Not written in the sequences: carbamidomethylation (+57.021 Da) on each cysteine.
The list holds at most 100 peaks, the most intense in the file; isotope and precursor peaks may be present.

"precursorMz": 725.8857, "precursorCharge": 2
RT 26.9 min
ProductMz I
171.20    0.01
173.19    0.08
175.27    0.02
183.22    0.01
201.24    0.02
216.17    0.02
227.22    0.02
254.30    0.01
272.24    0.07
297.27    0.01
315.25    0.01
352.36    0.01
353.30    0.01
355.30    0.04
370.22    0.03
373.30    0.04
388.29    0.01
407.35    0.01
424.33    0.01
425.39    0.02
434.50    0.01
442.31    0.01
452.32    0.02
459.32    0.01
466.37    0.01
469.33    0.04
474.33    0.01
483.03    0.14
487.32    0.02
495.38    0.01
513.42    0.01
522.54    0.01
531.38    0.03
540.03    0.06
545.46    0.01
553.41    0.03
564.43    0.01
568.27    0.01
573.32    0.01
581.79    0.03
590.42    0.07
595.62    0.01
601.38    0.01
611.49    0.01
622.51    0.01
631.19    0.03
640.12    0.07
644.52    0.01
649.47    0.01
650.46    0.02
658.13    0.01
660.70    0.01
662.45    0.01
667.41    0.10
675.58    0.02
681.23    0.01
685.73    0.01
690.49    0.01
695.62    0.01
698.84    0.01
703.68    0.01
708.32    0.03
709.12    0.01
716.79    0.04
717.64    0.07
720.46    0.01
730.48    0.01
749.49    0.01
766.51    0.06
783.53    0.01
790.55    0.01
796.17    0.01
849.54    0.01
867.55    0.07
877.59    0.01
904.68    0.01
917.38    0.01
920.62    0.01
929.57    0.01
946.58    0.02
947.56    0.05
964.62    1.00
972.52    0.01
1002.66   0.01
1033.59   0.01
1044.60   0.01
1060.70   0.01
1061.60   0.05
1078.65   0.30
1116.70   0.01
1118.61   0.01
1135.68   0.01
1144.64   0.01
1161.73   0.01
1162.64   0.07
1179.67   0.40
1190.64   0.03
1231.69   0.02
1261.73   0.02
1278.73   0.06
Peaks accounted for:
mz,ion
964.62,y8
1179.67,y10
1078.65,y9
483.03,y8 2+
667.41,y5
173.19,b2
590.42,y10 2+
867.55,y7
640.12,y11 2+
1162.64,y10-NH3
272.24,b3
540.03,y9 2+
1278.73,y11
947.56,y8-NH3
1061.60,y9-NH3
469.33,b5-H2O
355.30,b4-H2O
373.30,b4
553.41,y4
487.32,b5
946.58,y8-H2O
675.58,y12 2+
425.39,y7-H2O 2+
1261.73,y11-NH3
Candidate sequences:
* TAVTNPTVNSYKR	99%
Elemental formula: C62H103N19O21
Error: -0.5 ppm
Matched intensity: 73%
Bond coverage: 8 of 12
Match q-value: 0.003
Neutral mass: 1449.757 Da
Peptide ends: one end was not made by the enzyme
Residues the ladder does not order: T7-V8, S10-R13

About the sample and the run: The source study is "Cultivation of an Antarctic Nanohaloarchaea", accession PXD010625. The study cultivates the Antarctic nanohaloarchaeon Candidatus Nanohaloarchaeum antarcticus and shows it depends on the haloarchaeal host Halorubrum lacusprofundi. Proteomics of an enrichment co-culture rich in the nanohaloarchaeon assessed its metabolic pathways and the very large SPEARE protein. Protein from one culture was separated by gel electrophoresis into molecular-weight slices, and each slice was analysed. The proteins were cleaved with trypsin. Data were collected on Orbitrap Fusion Lumos. MS2 resolution: low (0.5 m/z tolerance).